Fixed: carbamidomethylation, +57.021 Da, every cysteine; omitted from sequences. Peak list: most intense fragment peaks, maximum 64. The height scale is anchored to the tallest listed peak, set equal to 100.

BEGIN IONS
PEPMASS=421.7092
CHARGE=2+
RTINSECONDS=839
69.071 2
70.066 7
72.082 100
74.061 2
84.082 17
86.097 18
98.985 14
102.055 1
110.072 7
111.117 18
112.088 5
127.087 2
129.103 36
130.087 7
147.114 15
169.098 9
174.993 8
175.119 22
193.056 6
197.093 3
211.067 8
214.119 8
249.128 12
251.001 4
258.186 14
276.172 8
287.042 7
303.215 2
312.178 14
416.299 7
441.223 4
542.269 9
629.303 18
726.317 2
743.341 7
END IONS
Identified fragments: 175.12 (y1 +R), 312.18 (y2 +H), 441.22 (y3 +E), 542.27 (y4 +T), 629.30 (y5 +S), 743.34 (y6 +N), 214.12 (b2 +VN), 726.32 (y6-NH3), 197.09 (b2-NH3), 72.08 (immonium V), 74.06 (immonium T), 102.06 (immonium E), 110.07 (immonium H), 112.09 (immonium R-NH3)
Interpretation: VNSTEHR [99%]
PTMs: none | Formula: C33H55N13O13 | Monoisotopic mass: 841.4042 Da | Precursor error: -0.5 ppm | Share of listed intensity explained: 48% | Bond coverage: 6 of 6

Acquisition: The sample is from Leishmania mexicana MHOM/GT/2001/U1103. Sample conditions: run type: fraction series; time: promastigote stage; material: deflagellated cell bodies; extract: detergent-soluble (1% octylglucoside supernatant); fraction: gel slice 3. The digestion used trypsin. Measurements were performed with Q Exactive as the instrument.